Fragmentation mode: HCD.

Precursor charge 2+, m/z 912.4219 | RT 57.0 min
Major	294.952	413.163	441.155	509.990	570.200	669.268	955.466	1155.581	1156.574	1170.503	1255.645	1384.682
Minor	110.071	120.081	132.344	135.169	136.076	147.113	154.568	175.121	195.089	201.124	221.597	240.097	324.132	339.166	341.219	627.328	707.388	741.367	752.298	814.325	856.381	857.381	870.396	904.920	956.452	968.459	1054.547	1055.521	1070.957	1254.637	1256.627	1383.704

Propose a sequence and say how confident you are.
  MDGHEVTVVDNFFTGR: 0.90

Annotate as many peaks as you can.
570.20 [b5+], 1155.58 [y10+], 669.27 [b6+], 441.16 [b4+], 955.47 [y8+], 413.16 [a4+], 1254.64 [y11+], 1054.55 [y9+], 1383.70 [y12+], 324.13 [int. GHE], 627.33 [y5+], 741.37 [y6+], 120.08 [immonium F], 110.07 [immonium H], 752.30 [b7-H2O+], 968.46 [b9+], 195.09 [int. GH], 856.38 [y7+], 201.12 [int. VT], 175.12 [y1+]

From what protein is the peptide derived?
UDP-glucuronic acid decarboxylase 1 (UXS1, Q8NBZ7), residues 110 to 125.